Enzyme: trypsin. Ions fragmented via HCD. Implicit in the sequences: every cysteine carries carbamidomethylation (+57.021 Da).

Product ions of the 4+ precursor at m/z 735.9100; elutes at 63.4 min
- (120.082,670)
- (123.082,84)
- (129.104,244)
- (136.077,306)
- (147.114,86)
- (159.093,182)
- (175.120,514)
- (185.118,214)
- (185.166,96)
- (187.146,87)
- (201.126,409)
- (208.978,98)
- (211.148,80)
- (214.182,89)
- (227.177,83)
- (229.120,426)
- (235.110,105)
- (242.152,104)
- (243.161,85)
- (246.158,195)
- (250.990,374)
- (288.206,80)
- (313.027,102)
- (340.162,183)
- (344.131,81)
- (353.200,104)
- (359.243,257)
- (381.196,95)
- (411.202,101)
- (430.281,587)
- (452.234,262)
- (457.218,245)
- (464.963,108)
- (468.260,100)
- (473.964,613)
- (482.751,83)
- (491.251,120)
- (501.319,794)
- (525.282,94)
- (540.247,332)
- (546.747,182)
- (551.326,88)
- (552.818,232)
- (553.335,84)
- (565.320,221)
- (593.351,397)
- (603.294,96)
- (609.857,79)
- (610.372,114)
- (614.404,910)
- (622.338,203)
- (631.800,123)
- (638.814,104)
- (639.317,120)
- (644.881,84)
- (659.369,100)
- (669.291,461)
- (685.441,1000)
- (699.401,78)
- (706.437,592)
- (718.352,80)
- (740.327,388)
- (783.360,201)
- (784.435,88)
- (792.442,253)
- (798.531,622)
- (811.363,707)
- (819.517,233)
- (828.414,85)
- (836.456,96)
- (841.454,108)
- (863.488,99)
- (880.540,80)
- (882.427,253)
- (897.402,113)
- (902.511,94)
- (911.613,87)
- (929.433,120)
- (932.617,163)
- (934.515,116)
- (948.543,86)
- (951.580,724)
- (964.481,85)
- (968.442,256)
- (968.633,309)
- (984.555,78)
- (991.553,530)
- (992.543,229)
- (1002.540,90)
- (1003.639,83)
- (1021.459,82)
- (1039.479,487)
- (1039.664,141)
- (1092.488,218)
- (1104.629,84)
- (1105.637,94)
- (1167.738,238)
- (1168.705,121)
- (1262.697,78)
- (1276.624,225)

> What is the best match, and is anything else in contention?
{"VEPGGGAAEEAAPPWALGLGAAGLLALAALAR": 0.99}

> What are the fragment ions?
y1 at 175.120, y2 at 246.158, y3 at 359.243, y4 at 430.281, y5 at 501.319, y6 at 614.404, y7 at 685.441, y8 at 798.531, y9 at 911.613, y10 at 968.633, y11 at 1039.664, y13 at 1167.738, y20(2+) at 951.580, b2 at 229.120, b8 at 639.317, b10 at 897.402, b11 at 968.442, b12 at 1039.479, b12-H2O at 1021.459, a2 at 201.126, internal ALG at 242.152, internal PGGGA at 340.162, internal PPW at 381.196, internal PGGGAA at 411.202, internal APPW at 452.234, internal PPWAL at 565.320, internal PPWALG at 622.338, W immonium at 159.093

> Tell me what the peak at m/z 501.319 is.
The peak at m/z 501.319 is assigned to y5, which represents the last 5 residues (AALAR), charge 1+.

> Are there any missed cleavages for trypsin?
Missed cleavages: none.

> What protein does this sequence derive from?
Metal transporter CNNM3 (CNNM3, Q8NE01), residues 121 to 152.

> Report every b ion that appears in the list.
b2, b8, b10, b11 and b12.